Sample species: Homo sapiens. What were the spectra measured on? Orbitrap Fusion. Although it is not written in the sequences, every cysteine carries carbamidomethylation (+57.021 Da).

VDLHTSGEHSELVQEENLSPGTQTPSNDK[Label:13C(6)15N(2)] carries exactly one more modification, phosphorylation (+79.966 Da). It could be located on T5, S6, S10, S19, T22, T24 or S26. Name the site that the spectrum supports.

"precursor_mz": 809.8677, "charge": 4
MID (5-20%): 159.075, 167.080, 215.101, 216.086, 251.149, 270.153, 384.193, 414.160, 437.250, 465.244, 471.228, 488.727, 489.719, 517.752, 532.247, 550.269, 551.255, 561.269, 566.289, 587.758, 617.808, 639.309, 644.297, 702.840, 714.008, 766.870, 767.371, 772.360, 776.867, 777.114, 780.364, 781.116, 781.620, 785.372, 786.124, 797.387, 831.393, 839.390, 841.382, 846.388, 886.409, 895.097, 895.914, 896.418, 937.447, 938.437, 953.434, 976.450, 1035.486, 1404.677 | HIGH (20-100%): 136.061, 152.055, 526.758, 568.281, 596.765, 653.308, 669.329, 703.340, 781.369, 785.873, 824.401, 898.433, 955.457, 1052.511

The modification is located at S19, i.e. VDLHTSGEHSELVQEENLS[Phospho]PGTQTPSNDK[Label:13C(6)15N(2)]. y10 2+ at 526.758, y9 at 955.457 and y10 at 1052.511 will fit S19 but will not fit T22. Ion evidence (y10 2+ at 526.758, y6 at 669.329 and y9 at 955.457) fits S19, not T24. Compatible with y10 2+ at 526.758, y5 at 568.281 and y6 at 669.329: S19. Not compatible: S26.

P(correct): 99%
Matched peaks: 568.281 y5 | 669.329 y6 | 526.758 y10 2+ | 596.765 b11 2+ | 955.457 y9 | 1052.511 y10 | 898.433 y8 | 703.340 b13 2+ isotope | 767.371 b14 2+ isotope | 831.393 b15 2+ | 702.840 b13 2+ | 766.870 b14 2+ | 587.758 b11-H2O 2+ | 896.418 b16 2+ isotope | 839.390 b8 | 1404.677 b13 | 465.244 b4 | 797.387 y7 | 566.289 b5 | 532.247 b10 2+ | 561.269 y11-H3PO4 2+ | 550.269 y5-H2O | 785.372 precursor-H3PO4 4+ | 644.297 b12-H2O 2+ | 488.727 b9 2+ | 384.193 y3 | 517.752 y10-H2O 2+ | 471.228 y4 | 414.160 internal PSND | 437.250 a4 | 270.153 y2 | 1035.486 y10-NH3 | 251.149 internal LH | 617.808 y12-H3PO4 2+ | 937.447 y9-H2O | 938.437 y9-NH3 | 895.914 b16 2+ | 215.101 b2 | 551.255 y5-NH3 | 159.075 internal GT | 976.450 b9